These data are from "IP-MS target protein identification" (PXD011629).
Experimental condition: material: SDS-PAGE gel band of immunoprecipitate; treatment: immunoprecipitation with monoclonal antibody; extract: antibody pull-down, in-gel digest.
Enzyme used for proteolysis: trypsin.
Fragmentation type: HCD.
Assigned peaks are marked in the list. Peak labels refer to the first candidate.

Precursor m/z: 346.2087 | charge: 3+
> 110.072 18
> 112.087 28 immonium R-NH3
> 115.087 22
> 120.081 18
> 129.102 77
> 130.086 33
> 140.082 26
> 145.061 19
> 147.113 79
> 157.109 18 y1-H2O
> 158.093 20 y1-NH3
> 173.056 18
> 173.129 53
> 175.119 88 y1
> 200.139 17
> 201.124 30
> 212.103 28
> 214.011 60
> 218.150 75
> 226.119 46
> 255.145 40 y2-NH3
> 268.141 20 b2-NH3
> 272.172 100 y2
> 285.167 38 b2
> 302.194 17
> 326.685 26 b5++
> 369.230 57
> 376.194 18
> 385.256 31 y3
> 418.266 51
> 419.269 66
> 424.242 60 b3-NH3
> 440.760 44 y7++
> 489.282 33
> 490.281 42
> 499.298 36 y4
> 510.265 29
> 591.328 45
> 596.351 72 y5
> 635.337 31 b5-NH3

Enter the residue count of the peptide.
It has 8 residues.

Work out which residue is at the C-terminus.
Arginine, R.

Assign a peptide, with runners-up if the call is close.
RQRPNLPR (high, 95%)

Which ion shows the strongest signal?
m/z 272.172 is due to y2, that is, the last 2 residues (PR), charge 1+.

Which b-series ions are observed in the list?
b2 and b5.